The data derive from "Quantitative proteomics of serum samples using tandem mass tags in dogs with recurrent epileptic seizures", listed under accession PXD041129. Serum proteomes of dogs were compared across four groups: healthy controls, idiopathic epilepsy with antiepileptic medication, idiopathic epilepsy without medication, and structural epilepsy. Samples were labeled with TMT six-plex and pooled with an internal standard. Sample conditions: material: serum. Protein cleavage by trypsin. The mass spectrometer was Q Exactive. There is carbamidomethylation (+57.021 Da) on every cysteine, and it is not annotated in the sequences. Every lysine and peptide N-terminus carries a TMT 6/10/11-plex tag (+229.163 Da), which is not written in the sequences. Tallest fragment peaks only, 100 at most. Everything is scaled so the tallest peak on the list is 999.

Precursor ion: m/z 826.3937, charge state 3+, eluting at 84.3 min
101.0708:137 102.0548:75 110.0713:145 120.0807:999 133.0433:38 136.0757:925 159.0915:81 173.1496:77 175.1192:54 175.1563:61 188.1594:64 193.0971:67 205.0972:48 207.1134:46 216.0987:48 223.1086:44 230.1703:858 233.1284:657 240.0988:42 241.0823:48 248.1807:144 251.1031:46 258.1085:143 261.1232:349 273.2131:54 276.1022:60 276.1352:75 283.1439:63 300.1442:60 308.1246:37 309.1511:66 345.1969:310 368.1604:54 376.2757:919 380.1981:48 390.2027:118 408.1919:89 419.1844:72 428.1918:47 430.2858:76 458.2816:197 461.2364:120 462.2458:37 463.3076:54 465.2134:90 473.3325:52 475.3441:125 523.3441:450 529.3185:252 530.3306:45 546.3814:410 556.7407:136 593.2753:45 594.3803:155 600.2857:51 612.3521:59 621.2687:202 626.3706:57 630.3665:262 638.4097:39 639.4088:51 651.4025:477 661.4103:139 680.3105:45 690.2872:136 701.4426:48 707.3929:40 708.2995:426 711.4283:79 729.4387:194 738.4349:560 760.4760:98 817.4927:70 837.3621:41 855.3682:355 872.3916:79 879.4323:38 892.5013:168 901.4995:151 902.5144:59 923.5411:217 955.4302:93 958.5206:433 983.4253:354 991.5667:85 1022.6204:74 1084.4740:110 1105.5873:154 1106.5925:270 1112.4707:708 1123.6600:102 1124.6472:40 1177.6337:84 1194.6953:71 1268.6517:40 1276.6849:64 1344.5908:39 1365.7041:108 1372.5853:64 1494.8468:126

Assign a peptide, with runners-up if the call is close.
CACSFQEPYFGYSGAFK
Confidence in the match: high, 99%

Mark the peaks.
y1+: 376.2757
y2+: 523.3441
y3+: 594.3803
y4+: 651.4025
y5+: 738.4349
y6+: 901.4995
y7+: 958.5206
y8+: 1105.5873
y9+: 1268.6517
y10+: 1365.7041
b1+: 390.2027
b2+: 461.2364
b3+: 621.2687
b4+: 708.2995
b5+: 855.3682
b6+: 983.4253
b7+: 1112.4707
b9+: 1372.5853
b4-H2O+: 690.2872
b5-H2O+: 837.3621
a3+: 593.2753
a4+: 680.3105
a6+: 955.4302
a7+: 1084.4740
a9+: 1344.5908
FG internal: 205.0972
SGA internal: 216.0987
YS-CO internal: 223.1086
PY-CO internal: 233.1284
QE-H2O internal: 240.0988
YS internal: 251.1031
QE internal: 258.1085
PY internal: 261.1232
FQ internal: 276.1352
GYS internal: 308.1246
YFG internal: 368.1604
PYF internal: 408.1919
PYFG internal: 465.2134
imm Q: 101.0708
imm E: 102.0548
imm F: 120.0807
imm C(cam): 133.0433
imm Y: 136.0757
intact tag: 230.1703
Another precursor seems to contribute: DLATVYVDAVK, 2+, precursor 826.49. Ions: b2+ 458.2816, y2+ 475.3441, b3+ 529.3185, y3+ 546.3814, b4+ 630.3665, y4+ 661.4103, b5+ 729.4387, y5+ 760.4760, b6+ 892.5013, y6+ 923.5411, b7+ 991.5667, b8+ 1106.5925, y8+ 1123.6600, b9+ 1177.6337, y9+ 1194.6953